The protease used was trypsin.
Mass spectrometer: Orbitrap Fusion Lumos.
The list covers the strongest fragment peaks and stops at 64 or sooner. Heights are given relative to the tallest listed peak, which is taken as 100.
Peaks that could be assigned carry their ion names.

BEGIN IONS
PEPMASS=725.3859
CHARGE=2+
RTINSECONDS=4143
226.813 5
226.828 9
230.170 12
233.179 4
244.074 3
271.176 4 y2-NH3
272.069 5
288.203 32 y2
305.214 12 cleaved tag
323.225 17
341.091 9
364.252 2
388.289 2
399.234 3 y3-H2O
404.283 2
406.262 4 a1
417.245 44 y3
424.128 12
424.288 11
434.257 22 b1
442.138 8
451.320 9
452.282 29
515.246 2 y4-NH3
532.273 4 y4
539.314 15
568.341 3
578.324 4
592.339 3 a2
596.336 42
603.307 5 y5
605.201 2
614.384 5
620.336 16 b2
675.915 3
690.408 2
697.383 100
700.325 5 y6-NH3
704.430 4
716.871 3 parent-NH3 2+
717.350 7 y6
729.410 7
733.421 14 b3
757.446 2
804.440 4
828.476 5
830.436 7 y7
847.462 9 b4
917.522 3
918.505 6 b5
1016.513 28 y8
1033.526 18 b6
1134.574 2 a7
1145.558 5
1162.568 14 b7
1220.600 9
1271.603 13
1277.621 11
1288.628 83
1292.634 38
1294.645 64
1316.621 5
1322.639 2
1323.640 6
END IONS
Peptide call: [TMTpro]-EWLNADELR - 99%
PTMs: a TMTpro tag on the N-terminus
Theoretical neutral mass: 1448.7584 Da
Precursor mass error: -0.8 ppm
Matched intensity: 32%
Bond coverage: 7 of 8
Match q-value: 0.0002
Precursor neutral mass: 1448.757 Da
Residues whose order the peaks leave open: L8-R9